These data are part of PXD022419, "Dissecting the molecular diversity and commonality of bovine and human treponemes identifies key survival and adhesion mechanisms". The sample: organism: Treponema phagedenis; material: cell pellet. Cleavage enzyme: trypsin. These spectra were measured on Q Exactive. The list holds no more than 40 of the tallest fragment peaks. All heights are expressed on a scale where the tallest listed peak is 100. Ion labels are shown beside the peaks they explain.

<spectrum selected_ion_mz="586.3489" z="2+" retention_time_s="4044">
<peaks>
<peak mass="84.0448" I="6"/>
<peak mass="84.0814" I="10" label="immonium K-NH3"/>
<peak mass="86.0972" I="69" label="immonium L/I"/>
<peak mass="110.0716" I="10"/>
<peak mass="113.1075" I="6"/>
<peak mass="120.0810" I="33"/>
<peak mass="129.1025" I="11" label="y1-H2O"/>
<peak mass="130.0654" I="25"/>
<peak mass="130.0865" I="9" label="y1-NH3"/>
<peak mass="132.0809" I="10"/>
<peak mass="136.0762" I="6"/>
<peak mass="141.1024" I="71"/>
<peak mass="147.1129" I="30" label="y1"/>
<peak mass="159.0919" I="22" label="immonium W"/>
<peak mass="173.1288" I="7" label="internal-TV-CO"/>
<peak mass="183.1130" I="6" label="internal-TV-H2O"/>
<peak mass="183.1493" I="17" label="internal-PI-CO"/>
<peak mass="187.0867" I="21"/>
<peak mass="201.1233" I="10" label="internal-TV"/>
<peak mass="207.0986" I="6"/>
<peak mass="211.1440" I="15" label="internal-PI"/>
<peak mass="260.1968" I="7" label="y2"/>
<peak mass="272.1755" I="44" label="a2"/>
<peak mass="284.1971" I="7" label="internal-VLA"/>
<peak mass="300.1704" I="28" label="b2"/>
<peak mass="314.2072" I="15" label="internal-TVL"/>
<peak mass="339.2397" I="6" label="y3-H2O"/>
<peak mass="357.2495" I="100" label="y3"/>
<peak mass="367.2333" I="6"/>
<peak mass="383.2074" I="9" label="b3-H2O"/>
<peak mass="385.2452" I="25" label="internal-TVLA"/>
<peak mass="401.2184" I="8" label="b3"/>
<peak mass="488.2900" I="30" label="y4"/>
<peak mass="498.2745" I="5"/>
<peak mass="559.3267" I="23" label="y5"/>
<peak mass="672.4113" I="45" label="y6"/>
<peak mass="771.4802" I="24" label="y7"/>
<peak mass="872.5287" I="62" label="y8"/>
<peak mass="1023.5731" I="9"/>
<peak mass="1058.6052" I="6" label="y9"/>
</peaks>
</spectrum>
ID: LWTVLAMPIK [99%]
Modifications: none | Calculated mass: 1170.6835 Da | Precursor mass error: -0.2 ppm | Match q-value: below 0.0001